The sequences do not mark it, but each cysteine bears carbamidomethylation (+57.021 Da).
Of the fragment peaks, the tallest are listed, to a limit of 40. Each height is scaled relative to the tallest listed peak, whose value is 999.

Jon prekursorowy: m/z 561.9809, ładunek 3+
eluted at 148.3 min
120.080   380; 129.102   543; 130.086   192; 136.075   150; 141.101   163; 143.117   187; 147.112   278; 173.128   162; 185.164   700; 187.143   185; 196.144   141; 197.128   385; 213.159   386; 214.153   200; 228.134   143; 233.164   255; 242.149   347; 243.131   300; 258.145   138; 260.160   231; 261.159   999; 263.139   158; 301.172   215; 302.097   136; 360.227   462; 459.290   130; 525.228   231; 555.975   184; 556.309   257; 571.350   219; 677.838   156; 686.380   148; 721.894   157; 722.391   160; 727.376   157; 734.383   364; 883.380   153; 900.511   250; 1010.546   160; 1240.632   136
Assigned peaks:
y1-H2O	129.10
y1-NH3	130.09
y1	147.11
a2	214.15
b2	242.15
y2-NH3	258.15
internal-ADD	302.10
y4	459.29
b5-H2O	525.23
parent-H2O(3+)	555.98
parent-NH3(3+)	556.31
y10(2+)	571.35
y12(2+)	686.38
y13(2+)	721.89
y13(2+) isotope	722.39
y8	900.51
Sequences that fit:
1. QLADDLKAQLELAQK | high, 90%
Molecular formula: C73H126N20O25
Theoretical neutral mass: 1682.9203 Da
Precursor mass error: +0.3 ppm
Explained intensity: 35%
Taxon: Homo sapiens
Observed mass: 1682.921 Da

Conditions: The sample is from Homo sapiens. The sample: strain: K562; treatment: none (nuclear proteome); extract: nuclear extract, FASP digest; method: label-free, UPS2 spike-in. The experiment used HCD for fragmentation.